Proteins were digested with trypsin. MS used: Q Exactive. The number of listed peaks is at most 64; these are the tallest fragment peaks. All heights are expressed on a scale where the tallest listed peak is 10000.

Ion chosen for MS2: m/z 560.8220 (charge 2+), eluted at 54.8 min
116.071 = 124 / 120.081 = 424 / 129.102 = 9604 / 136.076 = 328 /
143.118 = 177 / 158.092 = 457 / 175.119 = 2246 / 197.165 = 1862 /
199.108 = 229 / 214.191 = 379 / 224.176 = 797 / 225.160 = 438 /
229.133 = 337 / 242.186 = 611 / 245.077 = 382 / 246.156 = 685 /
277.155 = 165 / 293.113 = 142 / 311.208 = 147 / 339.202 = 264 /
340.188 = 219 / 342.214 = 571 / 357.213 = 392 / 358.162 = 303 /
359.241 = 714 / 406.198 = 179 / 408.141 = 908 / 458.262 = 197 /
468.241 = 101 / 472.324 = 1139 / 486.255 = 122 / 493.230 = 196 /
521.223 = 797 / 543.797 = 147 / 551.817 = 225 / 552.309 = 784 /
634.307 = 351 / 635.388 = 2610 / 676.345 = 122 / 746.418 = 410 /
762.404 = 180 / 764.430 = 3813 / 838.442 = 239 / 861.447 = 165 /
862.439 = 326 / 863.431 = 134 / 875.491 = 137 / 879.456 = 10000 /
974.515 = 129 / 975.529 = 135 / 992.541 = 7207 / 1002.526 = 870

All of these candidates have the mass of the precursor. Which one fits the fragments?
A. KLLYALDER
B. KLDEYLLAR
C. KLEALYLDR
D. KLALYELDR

KLDEYLLAR, listed as B. Match counts for b and y ions: 4 for A, 13 for B, 5 for C and 4 for D.

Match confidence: almost certain, 99%
Labelled peaks: 879.456 [y7]; 992.541 [y8]; 764.430 [y6]; 635.388 [y5]; 175.119 [y1]; 472.324 [y4]; 408.141 [internal-DEY]; 224.176 [b2-18]; 521.223 [internal-LDEY]; 552.309 [prec-17^2+]; 359.241 [y3]; 246.156 [y2]; 242.186 [b2]; 342.214 [y3-17]; 158.092 [y1-17]; 225.160 [b2-17]; 746.418 [y6-18]; 357.213 [b3]; 245.077 [internal-DE]; 214.191 [a2]; 229.133 [y2-17]; 136.076 [imm Y]; 358.162 [internal-LDE]; 339.202 [b3-18]; 551.817 [prec-18^2+]; 340.188 [b3-17]; 458.262 [a4]; 762.404 [b6]; 406.198 [internal-EYL]; 277.155 [internal-YL]; 861.447 [y7-18]; 293.113 [internal-EY]; 875.491 [b7]; 486.255 [b4]; 468.241 [b4-18]